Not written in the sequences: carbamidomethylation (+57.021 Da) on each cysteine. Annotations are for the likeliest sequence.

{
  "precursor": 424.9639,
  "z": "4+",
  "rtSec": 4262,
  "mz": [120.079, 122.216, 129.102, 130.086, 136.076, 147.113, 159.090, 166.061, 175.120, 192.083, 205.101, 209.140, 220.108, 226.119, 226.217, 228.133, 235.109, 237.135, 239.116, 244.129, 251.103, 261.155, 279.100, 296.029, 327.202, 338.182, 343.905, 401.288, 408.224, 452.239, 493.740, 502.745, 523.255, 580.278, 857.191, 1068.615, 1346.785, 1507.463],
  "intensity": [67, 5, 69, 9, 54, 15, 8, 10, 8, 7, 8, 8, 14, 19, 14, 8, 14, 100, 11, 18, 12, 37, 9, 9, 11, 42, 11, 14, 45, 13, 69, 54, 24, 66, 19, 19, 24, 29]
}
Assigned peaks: 147.113 -> y(1) +K, 261.155 -> y(2) +N, 408.224 -> y(3) +F, 523.255 -> y(4) +D, 580.278 -> y(5) +G, 237.135 -> b(2) +VH, 338.182 -> b(3) +T, 502.745 -> b(8)++, 129.102 -> y(1)-H2O, 130.086 -> y(1)-NH3, 244.129 -> y(2)-NH3, 493.740 -> b(8)-H2O++, 209.140 -> a(2), 239.116 -> int. HT, 251.103 -> int. DY-CO, 279.100 -> int. DY, 120.079 -> imm(F), 136.076 -> imm(Y)
What it could be:
  VHTPYKDYLGDFNK 0.99
Modifications: none; Molecular formula: C79H113N19O23; Theoretical neutral mass: 1695.8257 Da; Precursor mass error: +0.5 ppm; Cleavages seen: 8 of 13; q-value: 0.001; Protein: Rhoptry-associated protein 2 (PF3D7_0501600, Q8I484); Protein positions: 193-206; Species: Plasmodium falciparum; Neutral mass: 1695.826 Da; Stretches of unproven order: V1-H2, P4-Y8

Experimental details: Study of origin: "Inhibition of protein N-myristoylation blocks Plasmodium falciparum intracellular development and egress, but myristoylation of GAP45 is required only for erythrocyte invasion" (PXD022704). The sample originates from Plasmodium falciparum 3D7. Sample details: strain: 3D7; material: schizont-stage parasites (saponin-lysed infected erythrocytes); treatment: vehicle (DMSO); time: 11 hours labelling, 34 to 45 hours post-invasion; medium: RPMI 1640 with Albumax II; extract: YnMyr-labelled proteins, neutravidin enriched. The protein sample was treated with trypsin for digestion. Data were collected on Q Exactive.